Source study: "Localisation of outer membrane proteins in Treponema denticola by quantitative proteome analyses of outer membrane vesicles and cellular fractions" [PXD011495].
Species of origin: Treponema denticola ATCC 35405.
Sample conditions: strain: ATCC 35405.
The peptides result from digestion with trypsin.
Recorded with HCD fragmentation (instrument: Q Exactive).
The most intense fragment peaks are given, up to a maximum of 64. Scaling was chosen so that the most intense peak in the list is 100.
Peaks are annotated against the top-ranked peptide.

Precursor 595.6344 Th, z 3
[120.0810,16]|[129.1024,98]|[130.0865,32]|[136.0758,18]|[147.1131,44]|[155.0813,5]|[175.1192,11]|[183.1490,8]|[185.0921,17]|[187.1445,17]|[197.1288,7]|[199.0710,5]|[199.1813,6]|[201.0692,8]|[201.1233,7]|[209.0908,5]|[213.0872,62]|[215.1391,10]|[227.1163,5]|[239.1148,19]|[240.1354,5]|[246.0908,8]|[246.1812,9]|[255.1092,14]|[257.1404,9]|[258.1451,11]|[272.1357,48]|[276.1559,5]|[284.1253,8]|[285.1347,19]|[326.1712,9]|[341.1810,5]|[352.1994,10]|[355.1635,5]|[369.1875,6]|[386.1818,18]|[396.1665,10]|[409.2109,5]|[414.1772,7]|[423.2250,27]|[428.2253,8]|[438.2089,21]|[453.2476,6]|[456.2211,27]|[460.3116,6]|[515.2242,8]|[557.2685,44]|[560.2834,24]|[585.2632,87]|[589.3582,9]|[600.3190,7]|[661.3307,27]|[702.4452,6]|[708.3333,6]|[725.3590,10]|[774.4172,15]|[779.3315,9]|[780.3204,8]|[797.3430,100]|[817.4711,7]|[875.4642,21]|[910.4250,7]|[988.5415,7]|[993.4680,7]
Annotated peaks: 120.0810 [imm F] | 129.1024 [y1-H2O] | 130.0865 [y1-NH3] | 147.1131 [y1] | 185.0921 [internal PS] | 187.1445 [internal LT-CO] | 197.1288 [internal LT-H2O] | 213.0872 [internal DP] | 215.1391 [internal LT] | 239.1148 [internal TH] | 255.1092 [b2-NH3] | 257.1404 [internal HF-CO] | 258.1451 [y2-H2O] | 272.1357 [b2] | 276.1559 [y2] | 285.1347 [internal HF] | 326.1712 [internal PDL] | 352.1994 [internal LTH] | 369.1875 [b3] | 386.1818 [internal THF] | 396.1665 [internal HFE-H2O] | 414.1772 [internal HFE] | 423.2250 [y3] | 428.2253 [a4] | 438.2089 [b4-H2O] | 453.2476 [internal TLTH] | 456.2211 [b4] | 515.2242 [internal THFE] | 557.2685 [a5] | 560.2834 [y4] | 585.2632 [b5] | 661.3307 [y5] | 774.4172 [y6] | 779.3315 [b7-H2O] | 780.3204 [b7-NH3] | 797.3430 [b7] | 875.4642 [y7] | 910.4250 [b8] | 988.5415 [y8] | 993.4680 [b9-H2O]
Leading candidate: RDPSEPDLTLTHFEK (confidence 99%)
Mods: none
Formula: C78H121N21O27
Theoretical neutral mass: 1783.8741 Da
Explained intensity: 84%
Bonds covered: 12 of 14
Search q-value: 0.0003
Species: Treponema denticola
Precursor neutral mass: 1783.881 Da